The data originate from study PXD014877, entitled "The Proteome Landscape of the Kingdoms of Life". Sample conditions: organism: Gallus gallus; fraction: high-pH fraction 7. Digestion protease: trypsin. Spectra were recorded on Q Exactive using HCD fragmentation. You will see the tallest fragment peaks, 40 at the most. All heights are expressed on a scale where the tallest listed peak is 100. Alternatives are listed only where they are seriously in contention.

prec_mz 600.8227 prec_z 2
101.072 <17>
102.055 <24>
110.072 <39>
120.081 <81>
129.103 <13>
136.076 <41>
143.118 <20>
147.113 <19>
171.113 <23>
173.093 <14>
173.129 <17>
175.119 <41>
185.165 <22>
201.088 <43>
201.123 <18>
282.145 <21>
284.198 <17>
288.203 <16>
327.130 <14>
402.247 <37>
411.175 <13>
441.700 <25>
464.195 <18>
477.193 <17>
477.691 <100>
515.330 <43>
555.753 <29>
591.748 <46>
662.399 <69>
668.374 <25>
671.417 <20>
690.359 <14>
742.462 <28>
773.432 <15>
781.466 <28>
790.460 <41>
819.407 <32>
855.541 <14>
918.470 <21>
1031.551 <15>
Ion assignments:
  175.12 y1 +R
  288.20 y2 +I
  402.25 y3 +N
  515.33 y4 +L
  662.40 y5 +F
  790.46 y6 +Q
  282.15 b3 +[Gln->pyro-Glu]-QVA
  773.43 y6-NH3
  101.07 imm Q
  102.06 imm E
  120.08 imm F
Candidate peptides:
#1 [Gln->pyro-Glu]-QVAEQFLNIR, 0.99
Calculated mass: 1199.6299 Da | Mass error: +0.8 ppm | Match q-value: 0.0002 | Precursor neutral mass: 1199.631 Da | Order not shown by the fragments: Q1-A3